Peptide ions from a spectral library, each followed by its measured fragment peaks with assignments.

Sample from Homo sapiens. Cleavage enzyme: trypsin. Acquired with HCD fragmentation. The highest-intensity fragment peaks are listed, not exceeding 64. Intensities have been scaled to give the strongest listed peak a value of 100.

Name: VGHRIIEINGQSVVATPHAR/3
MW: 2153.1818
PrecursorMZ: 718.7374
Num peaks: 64
110.072 5 H immonium
120.082 8
129.103 10 a2
147.114 7
172.073 6 int NG
175.120 10 y1
187.109 12 int SV
197.131 4
198.089 2
215.104 16
226.156 12
235.121 12 int PH
244.167 65
246.158 5 y2
255.111 2
256.093 3
283.106 5
300.133 4 int NGQ
317.152 16
352.127 5
357.252 9
362.173 50
366.191 2 y3-NH3
369.155 2
383.218 5 y3
396.193 5
403.240 5 b7(2+)
450.261 11 b4
459.784 5 b8(2+)
463.240 9 y4-NH3
475.259 8
480.271 39 y4
504.323 6
516.807 5 b9(2+)
537.294 9
545.317 7 b10(2+)
563.351 8 b5
581.318 27 y5
603.395 2
608.330 5
609.846 2
634.346 10 y6-H2O
635.339 10
643.859 4 b12-H2O(2+)
644.357 8
648.433 6 a6
652.356 73 y6
676.430 24 b6
706.406 4
707.405 6
733.414 5 y7-H2O
734.407 6 y7-NH3
751.425 100 y7
777.476 5 a7
805.473 38 b7
850.495 20 y8
918.559 24 b8
935.588 4
937.526 33 y9
1032.601 14 b9
1071.617 2 b10-H2O
1072.604 3 b10-NH3
1089.615 7 b10
1122.627 2
Assignment confidence: very high, 99%